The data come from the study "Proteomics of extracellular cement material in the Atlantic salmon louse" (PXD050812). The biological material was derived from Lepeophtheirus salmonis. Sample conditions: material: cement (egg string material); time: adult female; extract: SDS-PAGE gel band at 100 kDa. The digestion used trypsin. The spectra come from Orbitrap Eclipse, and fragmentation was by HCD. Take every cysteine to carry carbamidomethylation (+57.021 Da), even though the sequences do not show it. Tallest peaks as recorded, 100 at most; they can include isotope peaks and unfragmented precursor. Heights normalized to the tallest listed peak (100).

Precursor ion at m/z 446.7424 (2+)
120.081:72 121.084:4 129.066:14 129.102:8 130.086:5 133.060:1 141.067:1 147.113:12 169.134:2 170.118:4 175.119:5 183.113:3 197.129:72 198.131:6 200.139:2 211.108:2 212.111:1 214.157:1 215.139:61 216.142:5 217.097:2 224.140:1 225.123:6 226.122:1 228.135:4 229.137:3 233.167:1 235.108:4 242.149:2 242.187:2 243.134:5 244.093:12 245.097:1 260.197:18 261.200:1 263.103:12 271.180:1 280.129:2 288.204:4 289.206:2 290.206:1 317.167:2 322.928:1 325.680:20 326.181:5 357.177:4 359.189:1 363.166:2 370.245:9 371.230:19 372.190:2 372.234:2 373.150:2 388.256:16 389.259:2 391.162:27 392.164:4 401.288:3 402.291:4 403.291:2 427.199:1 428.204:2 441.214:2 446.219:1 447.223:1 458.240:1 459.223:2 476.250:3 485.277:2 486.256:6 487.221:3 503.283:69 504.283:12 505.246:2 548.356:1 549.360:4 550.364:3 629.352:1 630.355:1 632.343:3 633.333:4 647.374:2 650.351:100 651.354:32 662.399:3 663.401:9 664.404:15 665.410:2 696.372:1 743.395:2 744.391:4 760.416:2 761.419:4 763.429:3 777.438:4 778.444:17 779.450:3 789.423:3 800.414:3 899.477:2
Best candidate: EIFDQLK
Estimated confidence: confident
Competing matches: none close
Mods: none
Calculated monoisotopic mass: 891.4702 Da
Precursor error: +0.1 ppm
Matched intensity: 69%
Cleavages seen: 6 of 6
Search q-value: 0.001
Ion assignments: 650.351 y(5) | 120.081 imm F | 503.283 y(4) | 215.139 a(2) | 651.354 y(5)+i | 391.162 internal FDQ | 325.680 y(5)(2+) | 371.230 y(3)-NH3 | 260.197 y(2) | 388.256 y(3) | 244.093 internal DQ | 263.103 internal FD | 147.113 y(1) | 504.283 y(4)+i | 370.245 y(3)-H2O | 129.102 y(1)-H2O | 486.256 y(4)-NH3 | 225.123 b(2)-H2O | 130.086 y(1)-NH3 | 216.142 a(2)+i | 326.181 y(5)(2+)+i | 243.134 b(2) | 121.084 imm F+i | 235.108 internal FD-CO | 392.164 internal FDQ+i | 357.177 internal DQL | 632.343 y(5)-H2O | 487.221 b(4)-H2O | 763.429 y(6) | 372.234 y(3)-NH3+i | 317.167 y(5)-NH3(2+) | 389.259 y(3)+i | 242.187 y(2)-H2O | 485.277 y(4)-H2O | 242.149 internal QL | 372.190 b(3)-H2O | 261.200 y(2)+i | 214.157 internal QL-CO | 245.097 internal DQ+i